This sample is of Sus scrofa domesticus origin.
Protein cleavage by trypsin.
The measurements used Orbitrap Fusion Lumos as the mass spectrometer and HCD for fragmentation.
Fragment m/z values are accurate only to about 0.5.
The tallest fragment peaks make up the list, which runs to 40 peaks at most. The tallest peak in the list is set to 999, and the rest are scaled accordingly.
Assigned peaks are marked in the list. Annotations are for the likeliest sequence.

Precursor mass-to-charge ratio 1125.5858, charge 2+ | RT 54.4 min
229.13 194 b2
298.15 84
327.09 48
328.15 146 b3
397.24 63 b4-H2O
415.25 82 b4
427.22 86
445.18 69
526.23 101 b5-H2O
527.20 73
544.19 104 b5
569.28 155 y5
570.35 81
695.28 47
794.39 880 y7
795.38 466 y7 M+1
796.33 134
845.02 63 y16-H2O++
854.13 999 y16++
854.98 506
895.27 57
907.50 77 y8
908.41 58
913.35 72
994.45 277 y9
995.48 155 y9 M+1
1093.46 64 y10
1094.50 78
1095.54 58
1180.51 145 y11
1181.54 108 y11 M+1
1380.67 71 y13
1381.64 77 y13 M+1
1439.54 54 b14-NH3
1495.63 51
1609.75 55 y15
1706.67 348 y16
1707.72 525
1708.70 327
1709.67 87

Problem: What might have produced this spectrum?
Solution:
1) VEVSEPDNSLSVSIPQPSPLR, probability 0.99

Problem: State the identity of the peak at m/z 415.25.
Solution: The signal at m/z 415.25 is annotated b4: the first 4 residues (VEVS), charge 1+.

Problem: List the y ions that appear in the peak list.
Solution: y5, y7, y8, y9, y10, y11, y13, y15 and y16.

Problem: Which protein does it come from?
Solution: Aggrecan core protein (ACAN, Q29011), residues 20 to 40 (other genes whose proteins hold it: 28).

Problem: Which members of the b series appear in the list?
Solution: b2, b3, b4 and b5.